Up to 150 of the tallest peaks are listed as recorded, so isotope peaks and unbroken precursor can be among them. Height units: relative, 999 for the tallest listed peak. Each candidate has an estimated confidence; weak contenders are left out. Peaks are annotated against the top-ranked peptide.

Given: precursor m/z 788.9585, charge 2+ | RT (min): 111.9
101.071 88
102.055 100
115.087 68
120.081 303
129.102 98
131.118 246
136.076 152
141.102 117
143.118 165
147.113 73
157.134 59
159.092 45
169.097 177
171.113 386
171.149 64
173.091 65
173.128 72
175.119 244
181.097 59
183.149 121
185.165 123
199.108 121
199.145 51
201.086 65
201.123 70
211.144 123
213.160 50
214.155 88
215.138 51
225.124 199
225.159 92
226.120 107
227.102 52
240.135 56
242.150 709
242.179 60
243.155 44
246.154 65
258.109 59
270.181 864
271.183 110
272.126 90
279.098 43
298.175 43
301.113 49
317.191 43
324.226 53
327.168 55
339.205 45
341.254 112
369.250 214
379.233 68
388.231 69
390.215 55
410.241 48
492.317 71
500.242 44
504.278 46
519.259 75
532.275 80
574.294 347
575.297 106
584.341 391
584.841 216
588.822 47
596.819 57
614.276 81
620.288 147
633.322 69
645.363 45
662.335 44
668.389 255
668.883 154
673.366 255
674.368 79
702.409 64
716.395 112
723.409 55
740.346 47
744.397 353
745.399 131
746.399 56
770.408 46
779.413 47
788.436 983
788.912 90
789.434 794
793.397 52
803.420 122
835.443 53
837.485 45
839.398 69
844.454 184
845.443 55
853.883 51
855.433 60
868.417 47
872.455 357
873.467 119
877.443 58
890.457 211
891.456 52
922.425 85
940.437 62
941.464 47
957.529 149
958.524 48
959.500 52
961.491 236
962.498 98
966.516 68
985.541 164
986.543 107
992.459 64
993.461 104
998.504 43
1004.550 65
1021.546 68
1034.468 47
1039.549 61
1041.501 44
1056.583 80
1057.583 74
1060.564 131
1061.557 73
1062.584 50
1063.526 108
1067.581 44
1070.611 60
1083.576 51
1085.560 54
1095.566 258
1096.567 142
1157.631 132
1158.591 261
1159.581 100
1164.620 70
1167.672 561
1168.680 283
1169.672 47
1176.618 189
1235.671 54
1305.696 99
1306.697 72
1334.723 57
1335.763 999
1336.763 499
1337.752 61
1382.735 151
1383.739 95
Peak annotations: 101.071 (imm. Q); 102.055 (imm. E); 129.102 (y1-H2O+); 147.113 (y1+); 201.123 (y2-NH3+); 214.155 (a2+); 225.124 (b2-NH3+); 242.150 (b2+); 243.155 (b2+ isotope); 258.109 (internal-AEG); 324.226 (internal-PLL); 339.205 (b3+); 379.233 (internal-PAPL); 410.241 (b4+); 492.317 (internal-PAPLL); 532.275 (y6+); 584.341 (y12++); 584.841 (y12++ isotope); 645.363 (y7+); 668.389 (y14++); 716.395 (y8+); 723.409 (y15-H2O++); 844.454 (y9+); 957.529 (y10+); 958.524 (y10+ isotope); 1070.611 (y11+); 1167.672 (y12+); 1168.680 (y12+ isotope); 1335.763 (y14+); 1336.763 (y14+ isotope)
Interpretation: IQPAPLLQALAEGGAK
Est. probability: 99%
Next best: none close
Modified residues: none
Molecular formula: C71H121N19O21
Calculated monoisotopic mass: 1575.8984 Da
Matched intensity: 28%
Cleavages seen: 10 of 15
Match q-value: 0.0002
Neutral mass: 1575.902 Da
Order not shown by the fragments: I1-Q2, A11-A15
Probable co-eluting peptide: LVRPEELEEPLVASGLEITDR (3+), giving 175.119 (y1+); 213.160 (b2+); 504.278 (y4+); 633.322 (y5+); 837.485 (b7+); 890.457 (y8+); 961.491 (y9+); 1060.564 (y10+); 1095.566 (b9+)

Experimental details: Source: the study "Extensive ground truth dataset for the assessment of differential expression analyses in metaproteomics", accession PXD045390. Protease used: trypsin. Spectra were acquired by HCD fragmentation; the instrument was Orbitrap Exploris 480.